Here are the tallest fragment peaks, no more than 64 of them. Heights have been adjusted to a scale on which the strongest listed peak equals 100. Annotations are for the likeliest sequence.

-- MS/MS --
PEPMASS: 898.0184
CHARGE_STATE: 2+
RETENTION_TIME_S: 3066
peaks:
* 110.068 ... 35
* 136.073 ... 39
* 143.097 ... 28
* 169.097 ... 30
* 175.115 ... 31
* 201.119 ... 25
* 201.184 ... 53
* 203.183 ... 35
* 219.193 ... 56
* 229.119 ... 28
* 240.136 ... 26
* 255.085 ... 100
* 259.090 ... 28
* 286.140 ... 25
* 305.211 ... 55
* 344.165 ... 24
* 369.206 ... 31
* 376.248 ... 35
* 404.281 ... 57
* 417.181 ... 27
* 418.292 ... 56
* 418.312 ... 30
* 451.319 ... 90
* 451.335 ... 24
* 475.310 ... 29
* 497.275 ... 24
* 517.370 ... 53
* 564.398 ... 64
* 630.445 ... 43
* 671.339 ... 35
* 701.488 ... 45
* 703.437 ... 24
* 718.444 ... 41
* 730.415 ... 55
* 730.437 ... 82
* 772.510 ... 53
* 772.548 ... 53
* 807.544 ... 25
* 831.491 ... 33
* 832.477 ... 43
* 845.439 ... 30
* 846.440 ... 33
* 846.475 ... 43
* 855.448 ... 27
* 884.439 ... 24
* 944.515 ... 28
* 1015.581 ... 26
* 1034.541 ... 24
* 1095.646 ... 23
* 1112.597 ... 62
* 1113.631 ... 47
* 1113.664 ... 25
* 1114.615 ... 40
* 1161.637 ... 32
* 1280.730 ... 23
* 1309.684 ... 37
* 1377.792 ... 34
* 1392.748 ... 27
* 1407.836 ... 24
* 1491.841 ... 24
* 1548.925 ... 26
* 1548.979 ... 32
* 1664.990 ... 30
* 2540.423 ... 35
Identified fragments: 229.119 = y2-H2O, 240.136 = internal AAP, 305.211 = intact tag, 418.292 = b1, 497.275 = y4, 517.370 = b2, 630.445 = b3, 671.339 = y6, 701.488 = b4, 718.444 = b12^2+, 772.510 = b5, 832.477 = b14^2+, 855.448 = y8, 1377.792 = y14, 1548.925 = b13
Sequence: [iTRAQ8plex]-LVLAAPAAISSHLDL
ID confidence: almost certain
Elemental formula: C75[13C]7H139N20[15N]O23
Matched intensity: 24%
Bonds covered: 11 of 14
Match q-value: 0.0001
Protein: Glycosyltransferase (Ahy_A03g011357, A0A445DQH5)
Position in protein: 496-510
Protein's organism: Arachis hypogaea
Observed mass: 1794.022 Da
Order not shown by the fragments: P6-A7, A8-I9

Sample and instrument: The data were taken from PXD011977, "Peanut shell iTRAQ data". The sample material stems from Arachis hypogaea. Experimental condition: run type: fraction series; material: shell; extract: high-pH reversed-phase peptide fraction; itraq channels: mixed treatment conditions. The digesting enzyme was trypsin. Mass spectrometer: TripleTOF 5600.